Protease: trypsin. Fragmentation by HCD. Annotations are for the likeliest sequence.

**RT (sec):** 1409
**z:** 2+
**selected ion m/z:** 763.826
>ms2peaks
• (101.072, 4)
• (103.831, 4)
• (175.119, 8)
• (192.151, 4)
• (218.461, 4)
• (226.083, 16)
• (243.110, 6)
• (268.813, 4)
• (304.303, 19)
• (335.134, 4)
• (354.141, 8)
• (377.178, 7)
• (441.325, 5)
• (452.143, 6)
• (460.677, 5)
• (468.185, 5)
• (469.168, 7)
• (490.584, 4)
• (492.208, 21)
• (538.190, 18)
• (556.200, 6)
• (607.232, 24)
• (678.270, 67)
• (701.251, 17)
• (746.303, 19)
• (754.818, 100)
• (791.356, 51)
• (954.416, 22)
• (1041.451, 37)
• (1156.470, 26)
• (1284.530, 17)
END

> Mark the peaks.
175.119 y1, 377.178 y3, 492.208 y4, 607.232 y5, 678.270 y6, 791.356 y7, 954.416 y8, 1041.451 y9, 1156.470 y10, 1284.530 y11, 243.110 b2, 226.083 b2-NH3, 354.141 b3-NH3, 468.185 b4-H2O, 469.168 b4-NH3, 556.200 b5-NH3, 101.072 a1, 754.818 prec-H2O²⁺

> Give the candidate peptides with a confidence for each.
QNQDSYLADDSDR 99%

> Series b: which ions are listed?
b2.

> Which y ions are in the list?
y1, y3, y4, y5, y6, y7, y8, y9, y10 and y11.

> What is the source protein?
Nuclear receptor-interacting protein 1 (NRIP1, P48552), residues 825 to 837.